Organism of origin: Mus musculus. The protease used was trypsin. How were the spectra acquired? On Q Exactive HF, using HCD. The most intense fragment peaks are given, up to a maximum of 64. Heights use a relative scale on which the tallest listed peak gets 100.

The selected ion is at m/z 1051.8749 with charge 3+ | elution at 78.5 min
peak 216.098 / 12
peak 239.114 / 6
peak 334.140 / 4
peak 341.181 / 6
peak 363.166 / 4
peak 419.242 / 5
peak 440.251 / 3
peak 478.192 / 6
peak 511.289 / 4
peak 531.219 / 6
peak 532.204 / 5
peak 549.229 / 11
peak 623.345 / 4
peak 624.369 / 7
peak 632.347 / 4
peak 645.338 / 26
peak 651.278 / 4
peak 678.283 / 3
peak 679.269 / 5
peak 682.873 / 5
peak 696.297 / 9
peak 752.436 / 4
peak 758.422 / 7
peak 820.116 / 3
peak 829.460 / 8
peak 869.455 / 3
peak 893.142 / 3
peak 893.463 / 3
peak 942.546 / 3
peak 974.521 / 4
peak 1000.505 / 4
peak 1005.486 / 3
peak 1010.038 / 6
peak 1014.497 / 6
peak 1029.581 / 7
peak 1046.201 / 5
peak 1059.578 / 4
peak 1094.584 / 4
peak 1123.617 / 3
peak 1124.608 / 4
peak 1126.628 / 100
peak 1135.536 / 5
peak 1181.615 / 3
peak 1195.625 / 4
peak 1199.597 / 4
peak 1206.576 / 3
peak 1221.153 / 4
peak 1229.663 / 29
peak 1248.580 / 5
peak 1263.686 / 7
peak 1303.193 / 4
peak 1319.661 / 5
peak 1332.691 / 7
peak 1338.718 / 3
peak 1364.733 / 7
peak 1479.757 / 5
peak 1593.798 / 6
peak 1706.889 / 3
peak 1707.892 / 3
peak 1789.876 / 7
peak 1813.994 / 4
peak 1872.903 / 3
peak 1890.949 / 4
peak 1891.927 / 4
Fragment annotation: b2 216.098 | internal TH 239.114 | internal FDA 334.140 | internal PDK 341.181 | b3 363.166 | y3 419.242 | internal PDKV 440.251 | b4 478.192 | internal PDKVA 511.289 | b5-H2O 531.219 | b5-NH3 532.204 | b5 549.229 | y11-H2O++ 623.345 | internal PDKVAI 624.369 | y11++ 632.347 | y5 645.338 | b6-H2O 678.283 | b6-NH3 679.269 | y12++ 682.873 | b6 696.297 | y6 758.422 | y7 829.460 | y8 942.546 | y17++ 974.521 | b18-H2O++ 1005.486 | y18++ 1010.038 | b18++ 1014.497 | y9 1029.581 | precursor-NH3+++ 1046.201 | y19++ 1059.578 | y20++ 1123.617 | y10 1126.628 | b10 1135.536 | b11 1206.576 | y22-NH3++ 1221.153 | y22++ 1229.663 | y11 1263.686 | y23++ 1303.193 | b12 1319.661 | y24++ 1338.718 | y12 1364.733 | y13 1479.757 | y14 1593.798 | y15 1706.889 | y15 M+1 1707.892 | b16 1789.876 | b17-H2O 1872.903
Peptide: TNFDAFPDKVAIQLNDTHPSLAIPELMR (very high)
Modifications: none; Molecular formula: C141H221N37O43S; Theoretical neutral mass: 3152.5965 Da; Mass error: +2.0 ppm